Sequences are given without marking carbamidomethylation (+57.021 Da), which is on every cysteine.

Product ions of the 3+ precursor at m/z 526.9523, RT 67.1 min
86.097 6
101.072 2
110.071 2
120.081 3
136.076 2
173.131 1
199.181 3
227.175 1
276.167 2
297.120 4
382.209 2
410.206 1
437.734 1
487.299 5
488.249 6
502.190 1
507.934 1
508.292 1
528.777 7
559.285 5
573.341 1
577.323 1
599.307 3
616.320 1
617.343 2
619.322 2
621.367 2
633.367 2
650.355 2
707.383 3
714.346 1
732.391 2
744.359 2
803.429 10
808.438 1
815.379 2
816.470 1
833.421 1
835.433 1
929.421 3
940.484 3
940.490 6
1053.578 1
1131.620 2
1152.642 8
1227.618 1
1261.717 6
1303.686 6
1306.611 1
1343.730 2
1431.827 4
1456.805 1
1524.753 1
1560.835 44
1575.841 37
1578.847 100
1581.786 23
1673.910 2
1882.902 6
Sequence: QGQIVIHADRIELS (90%)
Mods: none
Bond coverage: 6 of 13
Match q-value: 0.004
Neutral mass: 1577.835 Da
What each peak is:
  86.097 imm(L/I)
  101.072 a1
  110.071 imm(H)
  297.120 b3-NH3
  410.206 b4-NH3
  508.292 b5-H2O
  633.367 y11++
  732.391 y6
  803.429 y7
  940.484 y8
  1053.578 y9
  1152.642 y10
  1456.805 b13-NH3

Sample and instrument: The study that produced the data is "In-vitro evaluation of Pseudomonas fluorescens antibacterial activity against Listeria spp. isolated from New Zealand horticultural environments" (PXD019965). The specimen is from Pseudomonas fluorescens. Cultures grown 24 h in BHI broth, pelleted; whole-cell lysates urea-denatured, cysteines alkylated with iodoacetamide, trypsin digested; nanoLC-MS/MS on TripleTOF 6600 with information-dependent acquisition, ProteinPilot search against UniProt P. fluorescens. Cleavage enzyme: trypsin. Instrument for these spectra: TripleTOF 6600.